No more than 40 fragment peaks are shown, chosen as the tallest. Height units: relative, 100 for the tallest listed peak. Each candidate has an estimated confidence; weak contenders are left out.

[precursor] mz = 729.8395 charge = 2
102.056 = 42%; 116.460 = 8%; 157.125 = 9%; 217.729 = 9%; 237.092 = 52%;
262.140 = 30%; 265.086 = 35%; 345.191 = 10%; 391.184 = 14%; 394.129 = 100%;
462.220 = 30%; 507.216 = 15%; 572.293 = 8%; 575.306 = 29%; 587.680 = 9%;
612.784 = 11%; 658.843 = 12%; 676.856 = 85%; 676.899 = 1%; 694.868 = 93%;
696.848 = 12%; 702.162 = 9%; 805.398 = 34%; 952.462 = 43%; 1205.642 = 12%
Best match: C[+47.9847]LELFTELAEDK
Confidence: 90%
Error: +3.3 ppm | Matched intensity: 60% | Backbone bonds with an ion: 8 of 11 | Protein match: Heat shock protein HSP 90-alpha (Hsp90aa1, P07901) | Residues: 421-432 | Taxon: Mus musculus
Interpreted peaks: 262.140 y2 | 391.184 y3 | 462.220 y4 | 575.306 y5 | 805.398 y7 | 952.462 y8 | 265.086 b2 | 394.129 b3 | 507.216 b4 | 237.092 a2 | 102.056 Imm-E

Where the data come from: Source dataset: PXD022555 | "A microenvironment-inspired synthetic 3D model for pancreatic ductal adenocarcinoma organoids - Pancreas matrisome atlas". Taxon: Mus musculus. Recorded for this sample: strain: C57BL/6; material: pancreas; health: normal; extract: extracellular matrix proteins. The enzyme used for digestion was trypsin. MS instrument: Q Exactive HF-X.